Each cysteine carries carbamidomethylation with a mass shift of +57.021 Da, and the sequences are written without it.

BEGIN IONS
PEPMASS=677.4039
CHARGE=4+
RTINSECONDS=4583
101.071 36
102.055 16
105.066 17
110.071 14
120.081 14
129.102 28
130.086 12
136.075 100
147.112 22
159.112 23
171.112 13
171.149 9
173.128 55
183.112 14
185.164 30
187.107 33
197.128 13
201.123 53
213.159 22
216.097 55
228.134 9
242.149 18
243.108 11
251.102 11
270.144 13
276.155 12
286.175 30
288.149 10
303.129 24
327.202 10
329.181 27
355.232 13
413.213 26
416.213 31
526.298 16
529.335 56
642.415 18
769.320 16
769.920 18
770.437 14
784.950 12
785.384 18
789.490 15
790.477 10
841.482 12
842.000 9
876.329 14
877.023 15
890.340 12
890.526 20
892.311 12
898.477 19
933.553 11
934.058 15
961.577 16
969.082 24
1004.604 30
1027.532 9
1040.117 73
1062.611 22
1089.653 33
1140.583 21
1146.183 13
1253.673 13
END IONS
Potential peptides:
1. ISSQLVAAALALHQKITATFLPTAIK - 0.99
Formula: C125H212N32O34 | Monoisotopic mass: 2705.5844 Da | Precursor error: +0.8 ppm | Matched intensity: 66% | Backbone bonds with an ion: 15 of 25 | Protein match: Dynein axonemal heavy chain 17 (DNAH17, Q9UFH2) | Residues: 2624-2649 | Residues whose order the peaks leave open: I1-S2, S3-Q4, L5-V6, A11-L12, H13-I16, P22-I25
Peak labels:
m/z 147.112: y1
m/z 529.335: y5
m/z 642.415: y6
m/z 789.490: y7
m/z 890.526: y8
m/z 961.577: y9
m/z 1062.611: y10
m/z 784.950: y14++
m/z 877.023: y16++
m/z 933.553: y17++
m/z 969.082: y18++
m/z 1004.604: y19++
m/z 1040.117: y20++
m/z 1146.183: y22++
m/z 201.123: b2
m/z 416.213: b4
m/z 770.437: b8
m/z 841.482: b9
m/z 1089.653: b21++
m/z 129.102: y1-H2O
m/z 130.086: y1-NH3
m/z 183.112: b2-H2O
m/z 270.144: b3-H2O
m/z 173.128: a2
m/z 171.112: int(VA)
m/z 185.164: int(LV-CO)
m/z 213.159: int(LV)
m/z 216.097: int(SQ)
m/z 242.149: int(QL)
m/z 286.175: int(ITA)
m/z 303.129: int(SSQ)
m/z 327.202: int(AAAL)
m/z 329.181: int(SQL)
m/z 355.232: int(LVAA)
m/z 101.071: Imm-Q
m/z 110.071: Imm-H
m/z 120.081: Imm-F
m/z 934.058: y17++ isotope

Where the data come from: Sample source (organism): Homo sapiens. Sample conditions: material: ejaculated spermatozoa. Protein digestion was performed with trypsin. The method of fragmentation was HCD.